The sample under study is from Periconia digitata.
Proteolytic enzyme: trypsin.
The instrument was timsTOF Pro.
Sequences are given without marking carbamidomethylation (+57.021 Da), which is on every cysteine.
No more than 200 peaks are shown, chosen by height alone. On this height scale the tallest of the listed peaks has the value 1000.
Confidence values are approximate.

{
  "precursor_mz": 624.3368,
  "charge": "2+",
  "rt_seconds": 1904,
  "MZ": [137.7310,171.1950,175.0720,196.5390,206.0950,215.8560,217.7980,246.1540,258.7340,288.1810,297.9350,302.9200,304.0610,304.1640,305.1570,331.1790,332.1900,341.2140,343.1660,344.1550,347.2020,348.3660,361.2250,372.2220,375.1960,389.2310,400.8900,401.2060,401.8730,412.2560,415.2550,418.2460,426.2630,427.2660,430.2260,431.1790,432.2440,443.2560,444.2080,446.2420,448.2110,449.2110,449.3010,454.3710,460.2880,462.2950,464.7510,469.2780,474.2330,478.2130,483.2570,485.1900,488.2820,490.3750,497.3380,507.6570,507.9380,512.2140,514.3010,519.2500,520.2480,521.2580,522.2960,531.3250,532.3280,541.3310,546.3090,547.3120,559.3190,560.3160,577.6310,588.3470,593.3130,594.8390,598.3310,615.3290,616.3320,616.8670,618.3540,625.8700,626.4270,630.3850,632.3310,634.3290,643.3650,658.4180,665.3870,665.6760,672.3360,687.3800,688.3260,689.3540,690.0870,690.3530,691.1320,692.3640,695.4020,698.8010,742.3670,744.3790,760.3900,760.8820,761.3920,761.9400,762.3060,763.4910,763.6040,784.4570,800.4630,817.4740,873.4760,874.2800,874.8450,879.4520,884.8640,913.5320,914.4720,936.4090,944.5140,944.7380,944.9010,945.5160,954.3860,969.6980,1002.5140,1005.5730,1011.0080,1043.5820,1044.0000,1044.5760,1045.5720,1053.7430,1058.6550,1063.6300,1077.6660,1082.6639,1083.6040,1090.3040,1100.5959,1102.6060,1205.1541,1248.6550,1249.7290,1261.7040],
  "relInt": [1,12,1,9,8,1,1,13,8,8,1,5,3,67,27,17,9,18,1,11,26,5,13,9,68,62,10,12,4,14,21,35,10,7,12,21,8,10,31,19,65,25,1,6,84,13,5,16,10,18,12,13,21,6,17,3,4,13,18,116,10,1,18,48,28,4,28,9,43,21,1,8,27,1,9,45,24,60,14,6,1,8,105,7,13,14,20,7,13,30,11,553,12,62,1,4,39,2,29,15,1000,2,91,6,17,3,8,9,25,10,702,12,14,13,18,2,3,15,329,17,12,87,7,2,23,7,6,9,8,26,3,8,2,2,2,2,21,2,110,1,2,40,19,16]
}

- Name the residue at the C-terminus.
  Arginine [R].

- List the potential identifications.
  FGVALAGLASDAR - 99%

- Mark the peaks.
  760.3900 y8, 873.4760 y9, 689.3540 y7, 944.5140 y10, 519.2500 y5, 1100.5959 y12, 632.3310 y6, 761.3920 y8 isotope, 945.5160 y10 isotope, 460.2880 a5, 375.1960 b4, 304.1640 b3, 448.2110 y4, 690.3530 y7 isotope, 531.3250 a6, 615.3290 prec-18^2, 559.3190 b6, 532.3280 a6 isotope, 449.2110 y4 isotope, 800.4630 b9, 1002.5140 b11, 431.1790 y4-17, 488.2820 b5, 341.2140 int GVAL, 522.2960 y11^2, 246.1540 y2, 672.3360 y7-17, 344.1550 y3-17, 1043.5820 y11, 598.3310 b7-18, 343.1660 y3-18

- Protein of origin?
  Proteasome subunit alpha type (PDIGIT_LOCUS4016, A0A9W4XSC1), residues 70 to 82.

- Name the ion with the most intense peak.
  What appears at m/z 760.3900 is y8, namely the last 8 residues (AGLASDAR), charge 1+.

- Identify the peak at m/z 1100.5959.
  m/z 1100.5959 is labelled y12, which refers to the last 12 residues (GVALAGLASDAR), charge 1+.

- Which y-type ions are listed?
  y2, y4, y5, y6, y7, y8, y9, y10, y11 and y12.